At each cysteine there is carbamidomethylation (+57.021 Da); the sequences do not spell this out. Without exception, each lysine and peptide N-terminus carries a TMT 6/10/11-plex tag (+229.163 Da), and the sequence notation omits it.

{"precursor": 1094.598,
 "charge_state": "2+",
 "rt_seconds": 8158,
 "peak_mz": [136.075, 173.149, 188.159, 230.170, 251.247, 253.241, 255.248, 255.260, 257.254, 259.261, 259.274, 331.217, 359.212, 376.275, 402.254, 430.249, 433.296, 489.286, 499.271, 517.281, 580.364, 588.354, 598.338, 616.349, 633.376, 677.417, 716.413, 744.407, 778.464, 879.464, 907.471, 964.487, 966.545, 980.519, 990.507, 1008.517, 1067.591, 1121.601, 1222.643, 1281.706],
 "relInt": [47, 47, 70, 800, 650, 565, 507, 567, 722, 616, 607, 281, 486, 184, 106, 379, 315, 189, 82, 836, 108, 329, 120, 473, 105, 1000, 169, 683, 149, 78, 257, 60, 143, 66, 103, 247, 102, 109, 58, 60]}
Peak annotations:
| m/z | ion |
|---|---|
| 376.275 | y1 +K |
| 433.296 | y2 +G |
| 580.364 | y3 +F |
| 677.417 | y4 +P |
| 778.464 | y5 +T |
| 966.545 | y7 +ST |
| 1067.591 | y8 +T |
| 359.212 | b1 +E |
| 430.249 | b2 +A |
| 517.281 | b3 +S |
| 616.349 | b4 +V |
| 744.407 | b5 +Q |
| 907.471 | b6 +Y |
| 1008.517 | b7 +T |
| 1121.601 | b8 +L |
| 1222.643 | b9 +T |
| 499.271 | b3-H2O |
| 598.338 | b4-H2O |
| 990.507 | b7-H2O |
| 331.217 | a1 |
| 402.254 | a2 |
| 489.286 | a3 |
| 588.354 | a4 |
| 716.413 | a5 |
| 980.519 | a7 |
| 136.075 | imm Y |
| 230.170 | intact tag |
Possible identities:
1. EASVQYTLTSTTPFGK, probability 99%
Formula: C93[13C]8H160N20[15N]2O31 | Bond coverage: 14 of 15 | Residues whose order the peaks leave open: S10-T11

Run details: Sample species: Mytilus galloprovincialis. The sample: material: oocytes; multiplexed conditions: seawater control, DMSO 1.5 M, ethylene glycol 1.5 M, each cryoprotectant with flash freezing or monitored slow freezing; fraction: 5. The protein sample was treated with trypsin for digestion. Acquisition instrument: LTQ Orbitrap Elite.